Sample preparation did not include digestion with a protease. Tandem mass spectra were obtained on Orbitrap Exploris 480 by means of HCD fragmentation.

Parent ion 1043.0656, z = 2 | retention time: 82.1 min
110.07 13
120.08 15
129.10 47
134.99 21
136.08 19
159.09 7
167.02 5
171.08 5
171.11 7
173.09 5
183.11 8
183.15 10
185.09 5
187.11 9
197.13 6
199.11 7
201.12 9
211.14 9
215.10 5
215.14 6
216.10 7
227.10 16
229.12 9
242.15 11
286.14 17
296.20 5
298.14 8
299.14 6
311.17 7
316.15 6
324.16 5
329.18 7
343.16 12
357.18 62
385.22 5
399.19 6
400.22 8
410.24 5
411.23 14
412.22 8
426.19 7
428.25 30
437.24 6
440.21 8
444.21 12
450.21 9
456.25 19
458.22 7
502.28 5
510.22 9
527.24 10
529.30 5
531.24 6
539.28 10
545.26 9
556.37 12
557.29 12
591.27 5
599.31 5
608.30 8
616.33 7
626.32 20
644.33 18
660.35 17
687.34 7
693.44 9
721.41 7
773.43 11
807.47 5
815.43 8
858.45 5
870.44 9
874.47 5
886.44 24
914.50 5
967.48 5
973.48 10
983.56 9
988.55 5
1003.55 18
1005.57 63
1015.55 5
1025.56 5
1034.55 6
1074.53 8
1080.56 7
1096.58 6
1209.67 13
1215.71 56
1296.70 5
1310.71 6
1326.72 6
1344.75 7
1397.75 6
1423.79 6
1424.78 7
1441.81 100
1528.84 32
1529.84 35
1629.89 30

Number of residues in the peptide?
Number of residues: 20.

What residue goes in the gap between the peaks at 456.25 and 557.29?
The step is 101.04; threonine (T) has residue mass 101.05 and matches it.

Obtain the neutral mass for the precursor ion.
Evaluating 2 × (m/z − 1.00728) gives 2084.117 Da.

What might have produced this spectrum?
AGLDVTSPEPLPTNHPLLTL [0.99]

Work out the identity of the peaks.
556.37 → y(5)
693.44 → y(6)
807.47 → y(7)
1005.57 → y(9)
1215.71 → y(11)
1344.75 → y(12)
1441.81 → y(13)
721.41 → y(13)^2+
1528.84 → y(14)
1629.89 → y(15)
242.15 → b(3)
357.18 → b(4)
456.25 → b(5)
557.29 → b(6)
644.33 → b(7)
967.48 → b(10)
1080.56 → b(11)
870.44 → b(17)^2+
215.14 → y(2)-H2O
988.55 → y(9)-NH3
1326.72 → y(12)-H2O
1423.79 → y(13)-H2O
1424.78 → y(13)-NH3
539.28 → b(6)-H2O
626.32 → b(7)-H2O
329.18 → a(4)
428.25 → a(5)
616.33 → a(7)
1034.55 → precursor-NH3^2+
171.11 → internal GL
183.11 → internal VT-H2O
183.15 → internal PL-CO
185.09 → internal SP
187.11 → internal DV-CO
199.11 → internal PT
201.12 → internal VT
211.14 → internal PL
215.10 → internal DV
216.10 → internal TN
227.10 → internal PE
229.12 → internal LD
286.14 → internal GLD
298.14 → internal DVT-H2O
316.15 → internal DVT
324.16 → internal PEP
437.24 → internal PEPL
450.21 → internal PTNH
660.35 → internal PLPTNH
110.07 → immonium H
1529.84 → y(14) isotope

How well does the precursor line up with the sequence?
Expected m/z 1043.0650; deviation +0.6 ppm.

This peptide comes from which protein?
Glyoxylate reductase/hydroxypyruvate reductase (GRHPR, Q9UBQ7, Homo sapiens), residues 266 to 285.

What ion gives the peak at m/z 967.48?
m/z 967.48 corresponds to b(10), i.e. the first 10 residues (AGLDVTSPEP), charge 1+.